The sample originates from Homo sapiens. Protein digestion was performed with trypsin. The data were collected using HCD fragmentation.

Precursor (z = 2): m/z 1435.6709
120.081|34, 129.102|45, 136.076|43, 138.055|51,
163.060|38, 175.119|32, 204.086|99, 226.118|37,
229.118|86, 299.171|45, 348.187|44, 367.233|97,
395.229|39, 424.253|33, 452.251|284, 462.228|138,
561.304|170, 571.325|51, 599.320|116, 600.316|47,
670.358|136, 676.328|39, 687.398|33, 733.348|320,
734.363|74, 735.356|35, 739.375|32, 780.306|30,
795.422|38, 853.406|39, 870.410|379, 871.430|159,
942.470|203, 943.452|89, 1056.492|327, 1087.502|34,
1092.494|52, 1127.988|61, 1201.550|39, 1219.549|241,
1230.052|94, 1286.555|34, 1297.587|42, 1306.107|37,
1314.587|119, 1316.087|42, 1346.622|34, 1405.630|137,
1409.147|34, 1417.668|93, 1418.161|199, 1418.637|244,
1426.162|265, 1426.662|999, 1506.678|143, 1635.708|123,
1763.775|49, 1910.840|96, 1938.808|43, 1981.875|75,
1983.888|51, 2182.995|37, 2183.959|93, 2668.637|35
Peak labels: 348.187 (y3 +SNK), 462.228 (y4 +N), 561.304 (y5 +V), 676.328 (y6 +D), 733.348 (y7 +G), 870.410 (y8 +H), 1056.492 (y9 +W), 1219.549 (y10 +Y), 1405.630 (y11 +W), 1506.678 (y12 +T), 1635.708 (y13 +E), 1763.775 (y14 +Q), 1910.840 (y15 +F), 1981.875 (y16 +A), 2183.959 (y18 +SN[+0.9840]), 1092.494 (y18++), 1127.988 (y19++ +A), 1201.550 (y20++ +F), 1230.052 (y21++ +G), 1286.555 (y22++ +L), 299.171 (b3 +QLG), 129.102 (y1-H2O), 1306.107 (y23-H2O++), 395.229 (b4-NH3), 452.251 (b5-NH3), 599.320 (b6-NH3), 670.358 (b7-NH3), 871.430 (b9-H2O), 942.470 (b10-H2O), 943.452 (b10-NH3), 1346.622 (b13-H2O), 1983.888 (b17-NH3), 1426.662 (precursor-H2O++), 120.081 (immonium F), 136.076 (immonium Y)
Potential peptides:
1. QLGLGFASN[+0.9840]AFQETWYWHGDVNSNK (prob. 0.90)
Chemical formula: C131H180N34O40; Theoretical neutral mass: 2869.3096 Da; Precursor mass error: +6.1 ppm; Protein: Lysyl oxidase homolog 2 (LOXL2, Q9Y4K0); Location: 479-503; Protein's organism: Homo sapiens; Measured neutral mass: 2869.327 Da; Order taken from the database: Q1-G3, S8-N9, S23-K25